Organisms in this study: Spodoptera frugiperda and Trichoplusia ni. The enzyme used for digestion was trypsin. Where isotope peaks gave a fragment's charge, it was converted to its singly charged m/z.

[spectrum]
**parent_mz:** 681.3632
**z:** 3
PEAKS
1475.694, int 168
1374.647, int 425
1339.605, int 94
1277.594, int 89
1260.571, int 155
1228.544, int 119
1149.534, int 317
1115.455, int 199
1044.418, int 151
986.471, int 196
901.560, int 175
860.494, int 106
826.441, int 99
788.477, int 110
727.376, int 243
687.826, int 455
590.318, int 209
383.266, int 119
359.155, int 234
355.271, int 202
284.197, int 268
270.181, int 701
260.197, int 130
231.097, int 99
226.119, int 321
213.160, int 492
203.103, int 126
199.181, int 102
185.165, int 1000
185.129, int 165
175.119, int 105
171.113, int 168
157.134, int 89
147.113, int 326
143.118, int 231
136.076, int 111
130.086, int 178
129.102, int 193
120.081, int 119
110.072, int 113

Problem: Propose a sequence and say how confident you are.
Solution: IVGILATPQYC(+57.02)VHGSDAIK (prob. 99%)

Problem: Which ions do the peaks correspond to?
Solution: [(185.165, "a2"), (270.181, "b3"), (213.160, "b2"), (687.826, "y12++"), (1374.647, "y12"), (147.113, "y1"), (226.119, "int. PQ"), (1149.534, "y10"), (284.197, "int. GIL"), (727.376, "y7"), (143.118, "int. GI-CO"), (590.318, "y6"), (355.271, "a4"), (986.471, "y9"), (129.102, "y1-H2O"), (130.086, "y1-NH3"), (171.113, "int. GI"), (1475.694, "y13"), (185.129, "int. LA"), (1260.571, "y11-NH3"), (260.197, "y2"), (383.266, "b4"), (110.072, "Imm-H"), (136.076, "Imm-Y"), (826.441, "y8"), (157.134, "int. LA-CO"), (1277.594, "y11")]

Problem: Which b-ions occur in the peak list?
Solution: b2, b3 and b4.

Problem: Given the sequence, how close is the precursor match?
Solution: That is an error of +0.5 ppm, since the calculated m/z is 681.3628.

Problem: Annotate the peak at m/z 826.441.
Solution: That's y8 at m/z 826.441, in other words the last 8 residues (VHGSDAIK), charge 1+.